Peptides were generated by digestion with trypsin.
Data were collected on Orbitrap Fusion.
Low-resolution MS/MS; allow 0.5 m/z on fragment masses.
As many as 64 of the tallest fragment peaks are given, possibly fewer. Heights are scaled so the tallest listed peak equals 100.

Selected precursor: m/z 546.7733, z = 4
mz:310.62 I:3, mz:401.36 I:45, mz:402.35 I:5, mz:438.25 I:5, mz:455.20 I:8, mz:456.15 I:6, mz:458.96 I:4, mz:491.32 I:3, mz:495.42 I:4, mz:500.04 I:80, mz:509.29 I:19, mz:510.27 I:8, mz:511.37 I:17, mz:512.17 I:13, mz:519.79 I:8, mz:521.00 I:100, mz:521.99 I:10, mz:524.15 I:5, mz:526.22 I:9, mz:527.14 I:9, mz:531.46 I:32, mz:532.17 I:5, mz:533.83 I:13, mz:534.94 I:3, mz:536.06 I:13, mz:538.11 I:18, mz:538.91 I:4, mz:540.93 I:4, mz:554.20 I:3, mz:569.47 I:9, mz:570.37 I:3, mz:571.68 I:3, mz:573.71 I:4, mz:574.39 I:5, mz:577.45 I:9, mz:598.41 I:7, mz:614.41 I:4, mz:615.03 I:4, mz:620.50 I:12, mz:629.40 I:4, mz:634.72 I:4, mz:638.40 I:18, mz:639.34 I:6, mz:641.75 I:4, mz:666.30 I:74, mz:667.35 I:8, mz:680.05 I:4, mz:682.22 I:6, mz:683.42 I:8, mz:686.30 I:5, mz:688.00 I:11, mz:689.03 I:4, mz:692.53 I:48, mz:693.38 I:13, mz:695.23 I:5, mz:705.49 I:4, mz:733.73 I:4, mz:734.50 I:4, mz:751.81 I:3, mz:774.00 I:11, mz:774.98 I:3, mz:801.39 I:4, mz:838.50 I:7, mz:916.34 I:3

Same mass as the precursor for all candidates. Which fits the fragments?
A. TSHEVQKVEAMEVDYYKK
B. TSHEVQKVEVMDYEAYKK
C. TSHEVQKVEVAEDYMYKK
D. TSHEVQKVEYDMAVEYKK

Option B, TSHEVQKVEVMDYEAYKK.

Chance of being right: 99%
Peaks accounted for: 438.25 = y3 +YKK, 509.29 = y4 +A, 638.40 = y5 +E, 801.39 = y6 +Y, 401.36 = y6++, 916.34 = y7 +D, 688.00 = y11++, 666.30 = y16+++, 455.20 = b4, 554.20 = b5 +V, 682.22 = b6 +Q, 519.79 = b9++ +KVE, 569.47 = b10++ +V, 692.53 = b12++ +MD, 774.00 = b13++ +Y, 838.50 = b14++ +E, 683.42 = b12-H2O++, 526.22 = a5, 620.50 = y15+++ or y5-H2O, 510.27 = y4 iso1, 639.34 = y5 iso1